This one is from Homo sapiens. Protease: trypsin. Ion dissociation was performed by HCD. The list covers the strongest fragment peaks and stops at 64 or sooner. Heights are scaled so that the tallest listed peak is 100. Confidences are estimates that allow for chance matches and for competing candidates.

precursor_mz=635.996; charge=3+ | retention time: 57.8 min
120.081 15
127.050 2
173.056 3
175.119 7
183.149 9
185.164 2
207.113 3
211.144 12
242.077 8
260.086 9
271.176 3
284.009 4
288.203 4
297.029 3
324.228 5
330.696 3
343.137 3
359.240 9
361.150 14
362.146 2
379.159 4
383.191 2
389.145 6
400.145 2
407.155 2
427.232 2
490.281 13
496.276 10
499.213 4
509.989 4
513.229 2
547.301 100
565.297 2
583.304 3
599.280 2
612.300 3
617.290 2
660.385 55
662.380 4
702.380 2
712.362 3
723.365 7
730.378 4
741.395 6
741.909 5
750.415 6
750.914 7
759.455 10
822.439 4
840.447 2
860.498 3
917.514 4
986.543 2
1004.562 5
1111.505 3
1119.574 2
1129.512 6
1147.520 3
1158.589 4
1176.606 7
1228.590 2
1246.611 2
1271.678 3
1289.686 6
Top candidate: GDSFPLLGDSGTVLGMALR
Estimated confidence: secure
Modifications: none
Chemical formula: C83H136N22O27S
Cleavages seen: 16 of 18
Protein match: Endonuclease V (ENDOV, Q8N8Q3)
Protein positions: 180-198
Observed mass: 1904.966 Da
Peak annotations: 120.081 -> immonium F, 173.056 -> b2, 175.119 -> y1, 183.149 -> PL-CO internal, 211.144 -> PL internal, 242.077 -> b3-H2O, 260.086 -> b3, 271.176 -> y2-NH3, 288.203 -> y2, 324.228 -> PLL internal, 330.696 -> y6²⁺, 359.240 -> y3, 379.159 -> a4, 389.145 -> b4-H2O, 407.155 -> b4, 490.281 -> y4, 496.276 -> PLLGD internal, 547.301 -> y5, 583.304 -> PLLGDS internal, 599.280 -> b6-H2O, 617.290 -> b6, 660.385 -> y6, 702.380 -> a7, 712.362 -> b7-H2O, 730.378 -> b7, 741.909 -> y15-NH3²⁺, 750.415 -> y15²⁺, 750.914 -> y15²⁺ M+1, 759.455 -> y7, 860.498 -> y8, 917.514 -> y9, 986.543 -> y10-H2O, 1004.562 -> y10, 1119.574 -> y11, 1129.512 -> b12-H2O, 1147.520 -> b12, 1158.589 -> y12-H2O, 1176.606 -> y12, 1228.590 -> b13-H2O, 1271.678 -> y13-H2O, 1289.686 -> y13